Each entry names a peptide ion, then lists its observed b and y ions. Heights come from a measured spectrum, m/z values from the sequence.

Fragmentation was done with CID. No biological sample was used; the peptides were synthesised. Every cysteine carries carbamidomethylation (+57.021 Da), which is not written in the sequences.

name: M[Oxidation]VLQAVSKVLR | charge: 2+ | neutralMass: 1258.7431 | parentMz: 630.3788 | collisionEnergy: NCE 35
247.11|13 [b2],
288.20|22 [y2],
351.24|3 [y6++],
360.20|23 [b3],
387.27|23 [y3],
437.25|5 [b8++],
450.78|4 [y8++],
488.25|22 [b4],
507.33|46 [y9++],
515.37|23 [y4],
559.29|18 [b5],
602.40|100 [y5],
658.36|13 [b6],
701.47|38 [y6],
745.39|9 [b7],
772.50|49 [y7],
873.49|11 [b8],
900.56|51 [y8],
972.55|10 [b9],
1013.65|36 [y9],
1085.64|20 [b10],
1112.71|15 [y10]

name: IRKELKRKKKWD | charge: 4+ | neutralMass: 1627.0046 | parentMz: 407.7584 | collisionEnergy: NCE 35
134.04|3 [y1],
199.65|2 [b3++],
214.14|1 [b5+++],
235.47|1 [y5+++],
256.84|1 [b6+++],
264.17|7 [b4++],
270.19|4 [b2],
287.51|1 [y6+++],
288.66|1 [y4++],
308.87|2 [b7+++],
320.12|3 [y2],
351.57|4 [b8+++],
352.71|3 [y5++],
367.90|100 [y8+++],
384.76|2 [b6++],
394.27|9 [b9+++],
398.29|14 [b3],
410.92|1 [y9+++],
430.76|9 [y6++],
436.97|31 [b10+++],
448.22|8 [y3],
462.81|2 [b7++],
494.81|15 [y7++],
505.65|19 [y11+++],
527.33|25 [b4],
551.35|11 [y8++],
576.31|1 [y4],
590.90|6 [b9++],
615.87|3 [y9++],
640.41|1 [b5],
654.95|4 [b10++],
679.92|1 [y10++],
704.41|1 [y5],
747.99|1 [b11++],
768.51|1 [b6],
860.51|1 [y6],
924.61|1 [b7],
1052.71|1 [b8]

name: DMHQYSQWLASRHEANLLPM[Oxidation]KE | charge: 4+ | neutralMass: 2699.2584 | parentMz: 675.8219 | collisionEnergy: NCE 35
212.10|1 [y3++],
247.07|2 [b2],
260.63|6 [y4++],
276.16|7 [y2],
317.17|2 [y5++],
338.13|1 [b5++],
381.65|3 [b6++],
384.13|6 [b3],
399.87|2 [y10+++],
423.19|3 [y3],
445.68|3 [b7++],
466.25|2 [y8++],
480.91|2 [y12+++],
504.59|10 [y13+++],
512.19|10 [b4],
520.24|80 [y4],
538.72|14 [b8++],
542.29|7 [y14+++],
547.58|7 [b13+++],
590.60|16 [b14+++],
595.26|15 [b9++],
599.30|11 [y10++],
604.31|13 [y15+++],
614.28|71 [b15+++],
633.33|17 [y5],
647.00|46 [y16+++],
652.29|71 [b16+++],
689.99|100 [b17+++],
720.87|17 [y12++],
727.68|58 [b18+++],
730.37|11 [y18+++],
746.41|7 [y6],
752.34|4 [b12++],
756.39|77 [y13++],
760.03|6 [b19+++],
762.29|11 [b6],
809.04|19 [b20+++],
812.93|47 [y14++],
818.74|22 [y20+++],
820.87|6 [b13++],
851.74|15 [b21+++],
860.45|9 [y7],
862.42|8 [y21+++],
885.39|8 [b14++],
890.35|27 [b7],
905.97|30 [y15++],
920.91|4 [b15++],
931.49|6 [y8],
970.00|1 [y16++],
977.93|5 [b16++],
1034.48|11 [b17++],
1060.53|4 [y9],
1076.43|10 [b8],
1091.02|26 [b18++],
1095.04|2 [y18++],
1139.54|1 [b19++],
1189.51|2 [b9],
1197.59|1 [y10],
1227.60|1 [y20++],
1260.55|1 [b10],
1293.12|1 [y21++]

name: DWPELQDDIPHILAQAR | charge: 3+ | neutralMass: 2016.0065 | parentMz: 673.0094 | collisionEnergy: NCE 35
187.61|1 [y3++],
223.13|1 [y4++],
246.16|1 [y2],
279.67|1 [y5++],
302.11|8 [b2],
336.21|1 [y6++],
374.21|1 [y3],
399.17|1 [b3],
404.74|1 [y7++],
445.25|1 [y4],
453.27|4 [y8++],
509.81|4 [y9++],
528.21|1 [b4],
558.34|1 [y5],
567.32|2 [y10++],
624.84|5 [y11++],
641.29|2 [b5],
688.87|6 [y12++],
730.35|1 [b12++],
745.41|5 [y13++],
769.35|1 [b6],
786.89|1 [b13++],
808.48|1 [y7],
809.93|5 [y14++],
822.41|1 [b14++],
858.46|100 [y15++],
884.38|1 [b7],
886.44|1 [b15++],
905.53|1 [y8],
921.95|1 [b16++],
999.41|2 [b8],
1018.62|1 [y9],
1112.49|1 [b9],
1133.64|1 [y10],
1209.54|1 [b10],
1248.67|1 [y11]

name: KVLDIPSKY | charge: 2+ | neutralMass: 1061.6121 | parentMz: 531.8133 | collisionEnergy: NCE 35
182.08|14 [y1],
228.17|10 [b2],
285.19|1 [b5++],
304.18|1 [y5++],
310.18|13 [y2],
333.71|1 [b6++],
341.25|15 [b3],
361.69|1 [y6++],
377.23|1 [b7++],
397.21|8 [y3],
418.23|1 [y7++],
441.28|8 [b8++],
456.28|75 [b4],
467.77|1 [y8++],
494.26|98 [y4],
569.37|100 [b5],
607.34|100 [y5],
666.42|9 [b6],
722.37|27 [y6],
753.45|52 [b7],
835.46|83 [y7],
881.55|34 [b8],
934.52|60 [y8]

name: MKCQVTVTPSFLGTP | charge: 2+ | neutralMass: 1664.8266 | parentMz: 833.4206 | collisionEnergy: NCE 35
260.14|1 [b2],
274.14|1 [y3],
387.22|1 [y4],
420.17|2 [b3],
424.21|1 [b7++],
523.26|2 [b9++],
534.29|2 [y5],
548.23|3 [b4],
621.32|4 [y6],
640.31|3 [b11++],
647.30|28 [b5],
696.85|7 [b12++],
718.38|46 [y7],
725.37|12 [b13++],
748.35|12 [b6],
767.90|17 [y14++],
775.89|100 [b14++],
819.42|63 [y8],
847.42|60 [b7],
918.49|4 [y9],
948.46|55 [b8],
1019.54|17 [y10],
1045.52|1 [b9],
1118.61|3 [y11],
1132.55|5 [b10],
1246.67|1 [y12],
1279.62|8 [b11],
1392.70|8 [b12],
1406.70|2 [y13],
1449.72|7 [b13],
1534.79|1 [y14],
1550.77|4 [b14]

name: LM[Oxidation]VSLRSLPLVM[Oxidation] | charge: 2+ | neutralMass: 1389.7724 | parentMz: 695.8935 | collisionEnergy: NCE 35
261.13|2 [b2],
265.12|10 [y2],
358.71|1 [b6++],
360.20|2 [b3],
378.21|1 [y3],
402.23|1 [b7++],
416.24|1 [y7++],
458.77|1 [b8++],
472.78|1 [y8++],
475.26|89 [y4],
507.29|3 [b9++],
516.30|1 [y9++],
560.31|1 [b5],
563.84|11 [b10++],
565.83|1 [y10++],
588.34|3 [y5],
613.37|24 [b11++],
639.35|1 [y11++],
675.37|1 [y6],
716.41|5 [b6],
803.44|4 [b7],
831.48|4 [y7],
916.53|100 [b8],
944.56|2 [y8],
1013.58|3 [b9],
1031.59|7 [y9],
1126.67|19 [b10],
1130.66|9 [y10],
1225.73|28 [b11],
1277.70|1 [y11]

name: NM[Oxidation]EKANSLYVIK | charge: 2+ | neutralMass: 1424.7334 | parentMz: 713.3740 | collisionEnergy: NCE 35
260.20|24 [y2],
262.09|19 [b2],
359.27|21 [y3],
361.73|1 [y6++],
391.13|20 [b3],
396.17|1 [b7++],
452.71|2 [b8++],
454.27|3 [y8++],
518.31|7 [y9++],
519.22|15 [b4],
522.33|26 [y4],
534.24|40 [b9++],
582.83|10 [y10++],
583.78|27 [b10++],
590.26|13 [b5],
635.41|14 [y5],
640.32|8 [b11++],
656.35|33 [y11++],
704.30|65 [b6],
722.44|10 [y6],
791.34|5 [b7],
836.49|43 [y7],
904.42|15 [b8],
907.52|100 [y8],
1035.62|44 [y9],
1067.48|23 [b9],
1164.66|40 [y10],
1166.55|49 [b10],
1279.64|23 [b11],
1311.70|1 [y11]